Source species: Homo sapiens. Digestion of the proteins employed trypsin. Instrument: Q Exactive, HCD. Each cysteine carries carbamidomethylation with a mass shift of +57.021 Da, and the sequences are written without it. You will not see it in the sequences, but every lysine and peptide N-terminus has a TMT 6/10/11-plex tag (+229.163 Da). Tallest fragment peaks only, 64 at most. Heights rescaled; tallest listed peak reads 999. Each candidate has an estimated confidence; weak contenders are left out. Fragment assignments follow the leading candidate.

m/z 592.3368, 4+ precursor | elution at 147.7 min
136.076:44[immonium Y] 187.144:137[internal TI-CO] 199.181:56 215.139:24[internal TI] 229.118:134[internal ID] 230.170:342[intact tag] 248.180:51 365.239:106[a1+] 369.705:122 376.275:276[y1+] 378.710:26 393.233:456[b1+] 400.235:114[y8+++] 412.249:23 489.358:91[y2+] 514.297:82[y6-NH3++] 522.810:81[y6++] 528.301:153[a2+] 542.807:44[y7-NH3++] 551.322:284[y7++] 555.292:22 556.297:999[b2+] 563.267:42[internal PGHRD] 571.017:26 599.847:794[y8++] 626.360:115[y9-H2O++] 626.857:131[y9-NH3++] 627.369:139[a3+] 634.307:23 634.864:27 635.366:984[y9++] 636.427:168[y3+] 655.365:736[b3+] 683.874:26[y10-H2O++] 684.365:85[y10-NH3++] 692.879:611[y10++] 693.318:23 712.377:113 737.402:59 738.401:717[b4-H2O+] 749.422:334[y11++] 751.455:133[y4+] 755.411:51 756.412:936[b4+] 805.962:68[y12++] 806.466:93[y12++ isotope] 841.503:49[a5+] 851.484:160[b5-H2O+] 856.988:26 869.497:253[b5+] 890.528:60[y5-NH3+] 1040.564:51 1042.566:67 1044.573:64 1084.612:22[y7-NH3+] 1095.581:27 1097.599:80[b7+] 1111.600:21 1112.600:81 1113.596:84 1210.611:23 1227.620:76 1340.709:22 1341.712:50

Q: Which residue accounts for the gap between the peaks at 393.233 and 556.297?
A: The gap amounts to 163.064; the matching residue is tyrosine (Y) at residue mass 163.063.

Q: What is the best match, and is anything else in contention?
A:
1. YYVTIIDAPGHRDFIK (99%)